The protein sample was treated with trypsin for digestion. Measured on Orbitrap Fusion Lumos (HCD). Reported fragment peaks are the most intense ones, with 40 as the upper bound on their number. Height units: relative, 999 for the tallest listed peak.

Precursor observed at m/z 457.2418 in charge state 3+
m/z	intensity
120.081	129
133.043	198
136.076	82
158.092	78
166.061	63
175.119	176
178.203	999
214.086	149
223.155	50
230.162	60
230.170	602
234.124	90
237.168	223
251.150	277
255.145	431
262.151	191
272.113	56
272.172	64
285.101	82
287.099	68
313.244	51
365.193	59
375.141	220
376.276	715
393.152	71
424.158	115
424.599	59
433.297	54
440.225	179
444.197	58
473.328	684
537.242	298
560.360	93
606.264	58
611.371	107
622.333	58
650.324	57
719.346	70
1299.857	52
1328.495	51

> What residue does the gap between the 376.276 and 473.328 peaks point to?
The gap amounts to 97.052; the matching residue is proline (P) at residue mass 97.053.

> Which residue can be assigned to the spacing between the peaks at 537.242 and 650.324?
Taking the difference yields 113.082, in agreement with leucine or isoleucine (L/I), residue mass 113.084.

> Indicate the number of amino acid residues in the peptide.
10 residues.

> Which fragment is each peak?
y1 +K[TMT6plex] at 376.276, y2 +P at 473.328, y2++ at 237.168, y3 +S at 560.360, b2 +LH at 251.150, b3 +N at 365.193, b5 +GD at 537.242, b6 +L at 650.324, y3-NH3++ at 272.172, a2 at 223.155, a6 at 622.333, int(NGD) at 287.099, int(HNGD) at 424.158, C(cam) immonium at 133.043, intact tag at 230.170

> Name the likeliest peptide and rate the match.
1) LHNGDLC[Carbamidomethyl]SPK[TMT6plex], high

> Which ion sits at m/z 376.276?
The ion at m/z 376.276 is y1, corresponding to the last residue (K), charge 1+.

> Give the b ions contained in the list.
b2, b3, b5 and b6.

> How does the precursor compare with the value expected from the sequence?
theoretical_mz=457.2414; error=+0.9 ppm.